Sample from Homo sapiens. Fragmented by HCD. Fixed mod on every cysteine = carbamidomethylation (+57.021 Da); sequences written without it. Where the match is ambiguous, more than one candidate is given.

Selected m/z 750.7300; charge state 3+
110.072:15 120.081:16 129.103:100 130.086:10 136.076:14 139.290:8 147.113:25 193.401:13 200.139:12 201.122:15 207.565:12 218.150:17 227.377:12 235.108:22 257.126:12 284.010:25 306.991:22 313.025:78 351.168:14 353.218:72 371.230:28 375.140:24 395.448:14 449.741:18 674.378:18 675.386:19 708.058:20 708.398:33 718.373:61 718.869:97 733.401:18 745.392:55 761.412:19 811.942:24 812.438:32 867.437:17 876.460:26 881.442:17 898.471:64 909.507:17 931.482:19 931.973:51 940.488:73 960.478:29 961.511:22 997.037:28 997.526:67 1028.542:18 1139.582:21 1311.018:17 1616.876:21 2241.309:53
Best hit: (+42.01)-SKLQENLQQLQHSTNQLAK
Confidence: 90%
Theoretical neutral mass: 2249.1764 Da
Precursor error: -3.7 ppm
Explained intensity: 51%
Backbone bonds with an ion: 10 of 18
From protein: Syntaxin-12 (STX12, Q86Y82)
Observed mass: 2249.168 Da
Marked peaks:
110.072 15 imm(H)
120.081 16 ?
129.103 100 y1-H2O
130.086 10 y1-NH3
136.076 14 ?
139.290 8 ?
147.113 25 y1
193.401 13 ?
200.139 12 y2-H2O
201.122 15 y2-NH3
207.565 12 ?
218.150 17 y2
227.377 12 ?
235.108 22 ?
257.126 12 int. QQ
284.010 25 ?
306.991 22 ?
313.025 78 ?
351.168 14 ?
353.218 72 b3-H2O
371.230 28 b3
375.140 24 ?
395.448 14 ?
449.741 18 y8^2+
674.378 18 y6
675.386 19 ?
708.058 20 ?
708.398 33 ?
718.373 61 ?
718.869 97 ?
733.401 18 ?
745.392 55 b12^2+
761.412 19 y7
811.942 24 y14^2+
812.438 32 y14^2+ iso1
867.437 17 y15-H2O^2+
876.460 26 y15^2+
881.442 17 y8-NH3
898.471 64 y8
909.507 17 ?
931.482 19 y16-H2O^2+
931.973 51 y16-NH3^2+
940.488 73 y16^2+
960.478 29 b16^2+
961.511 22 ?
997.037 28 y17^2+
997.526 67 ?
1028.542 18 ?
1139.582 21 ?
1311.018 17 ?
1616.876 21 ?
2241.309 53 ?